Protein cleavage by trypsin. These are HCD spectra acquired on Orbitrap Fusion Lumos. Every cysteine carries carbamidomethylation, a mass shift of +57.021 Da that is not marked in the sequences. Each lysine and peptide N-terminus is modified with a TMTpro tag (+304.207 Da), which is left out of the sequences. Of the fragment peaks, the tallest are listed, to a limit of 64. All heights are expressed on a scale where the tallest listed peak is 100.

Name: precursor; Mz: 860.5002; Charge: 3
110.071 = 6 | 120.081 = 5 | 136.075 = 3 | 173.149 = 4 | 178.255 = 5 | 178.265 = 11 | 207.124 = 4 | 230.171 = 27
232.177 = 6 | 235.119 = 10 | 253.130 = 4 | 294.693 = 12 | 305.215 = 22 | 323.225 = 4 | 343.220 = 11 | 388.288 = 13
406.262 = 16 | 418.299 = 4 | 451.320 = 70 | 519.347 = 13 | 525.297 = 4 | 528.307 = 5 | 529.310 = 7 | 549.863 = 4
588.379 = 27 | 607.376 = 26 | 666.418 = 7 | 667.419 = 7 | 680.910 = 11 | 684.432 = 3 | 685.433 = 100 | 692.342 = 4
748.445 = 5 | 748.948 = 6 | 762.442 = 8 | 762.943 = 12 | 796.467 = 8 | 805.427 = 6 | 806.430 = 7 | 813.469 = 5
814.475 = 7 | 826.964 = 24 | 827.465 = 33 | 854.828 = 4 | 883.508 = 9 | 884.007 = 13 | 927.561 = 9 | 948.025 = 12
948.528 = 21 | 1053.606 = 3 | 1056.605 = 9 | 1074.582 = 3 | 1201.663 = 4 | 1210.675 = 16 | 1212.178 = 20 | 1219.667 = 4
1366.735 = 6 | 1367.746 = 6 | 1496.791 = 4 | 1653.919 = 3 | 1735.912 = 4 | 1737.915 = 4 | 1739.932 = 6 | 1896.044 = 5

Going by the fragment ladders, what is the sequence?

From precursor m/z 860.5002 and charge 3+, the neutral mass comes to 2578.479 Da.

y ladder, starting at 19.018 for water plus a proton, read from the C-terminus:
y1 451.320: +432.302 = K(+304.21)
y2 588.379: +137.059 = H
y3 685.433: +97.054 = P
y4 814.475: +129.042 = E
y5 927.561: +113.086 = L/I
y6 1056.605: +129.044 = E
y7 1219.667: +163.062 = Y
y8 1366.735: +147.068 = F
The gap from the last y ion to the whole peptide (MH+) is 1212.75, which corresponds to residues left unassigned

Beginning at a proton (1.007), read the b ions from the N-terminus:
b1 406.262: +405.255 = T with the terminal +304.21
b2 519.347: +113.085 = L/I
b3 666.418: +147.071 = F

Joining the ladders at b 666.418 and y 1366.735: 547.34 = a gap that could be D + K(+304.21)

Putting the steps together: TLF[547.34]FYELEPHK. This is not a full sequence. Mass does not tell L from I, so L stands for either.

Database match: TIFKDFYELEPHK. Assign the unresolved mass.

- K(+304.21)D: calculated 547.329, observed 547.34
Calculated mass 2578.462 Da; observed 2578.479 Da.

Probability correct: 99%
Matched peaks: y1 451.320; y2 588.379; y2++ 294.693; y3 685.433; y3++ 343.220; y4 814.475; y5 927.561; y6 1056.605; y7 1219.667; y8 1366.735; b1 406.262; b2 519.347; b3 666.418; b4++ 549.863; b5++ 607.376; b6++ 680.910; b7++ 762.442; b8++ 826.964; b9++ 883.508; b10++ 948.025; y3-H2O 667.419; y4-H2O 796.467; y7-H2O 1201.663; y10-H2O 1896.044; y10-H2O++ 948.528; p-NH3+++ 854.828; int PH-CO 207.124; int PH 235.119; imm. H 110.071; imm. F 120.081; imm. Y 136.075; cleaved tag 305.215; b7++ iso1 762.943; b8++ iso1 827.465; b9++ iso1 884.007; y8 iso1 1367.746